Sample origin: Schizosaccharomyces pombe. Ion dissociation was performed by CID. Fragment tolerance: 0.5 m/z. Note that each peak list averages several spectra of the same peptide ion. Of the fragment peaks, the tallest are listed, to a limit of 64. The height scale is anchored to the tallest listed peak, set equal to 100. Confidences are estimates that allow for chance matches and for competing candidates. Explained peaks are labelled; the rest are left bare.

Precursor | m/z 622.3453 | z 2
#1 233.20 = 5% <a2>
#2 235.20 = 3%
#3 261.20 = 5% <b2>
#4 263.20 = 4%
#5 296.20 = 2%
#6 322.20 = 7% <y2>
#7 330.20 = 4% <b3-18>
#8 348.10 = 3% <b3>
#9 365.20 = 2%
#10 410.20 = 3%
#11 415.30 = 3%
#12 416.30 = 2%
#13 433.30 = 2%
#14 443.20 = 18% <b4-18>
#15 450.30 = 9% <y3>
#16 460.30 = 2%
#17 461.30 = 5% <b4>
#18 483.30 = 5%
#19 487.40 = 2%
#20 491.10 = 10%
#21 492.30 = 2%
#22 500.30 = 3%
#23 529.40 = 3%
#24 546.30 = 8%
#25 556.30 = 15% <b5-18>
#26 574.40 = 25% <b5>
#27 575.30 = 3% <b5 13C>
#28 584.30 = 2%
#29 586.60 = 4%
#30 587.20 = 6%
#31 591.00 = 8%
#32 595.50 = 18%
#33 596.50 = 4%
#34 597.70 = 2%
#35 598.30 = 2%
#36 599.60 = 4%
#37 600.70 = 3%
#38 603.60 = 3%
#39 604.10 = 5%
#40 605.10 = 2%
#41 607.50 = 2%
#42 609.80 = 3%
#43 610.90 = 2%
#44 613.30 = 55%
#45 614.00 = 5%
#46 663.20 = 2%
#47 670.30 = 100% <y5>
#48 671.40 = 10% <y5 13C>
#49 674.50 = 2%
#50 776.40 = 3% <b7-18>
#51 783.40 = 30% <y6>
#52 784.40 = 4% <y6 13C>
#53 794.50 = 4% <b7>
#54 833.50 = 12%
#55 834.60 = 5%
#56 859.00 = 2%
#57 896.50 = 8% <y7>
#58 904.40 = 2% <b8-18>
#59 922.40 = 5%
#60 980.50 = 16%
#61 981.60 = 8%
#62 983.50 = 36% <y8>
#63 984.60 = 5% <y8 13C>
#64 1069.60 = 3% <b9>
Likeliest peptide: FLSLLGYQFR
Conf.: high, 99%
Alternative assignments: none found
Mods: none | Elemental formula: C61H90N14O14 | Share of listed intensity explained: 56% | Bond coverage: 7 of 9 | From protein: RNA cytidine acetyltransferase (nat10, P87115) | Protein positions: 773-782 | Residues whose order the peaks leave open: F1-L2, G6-Y7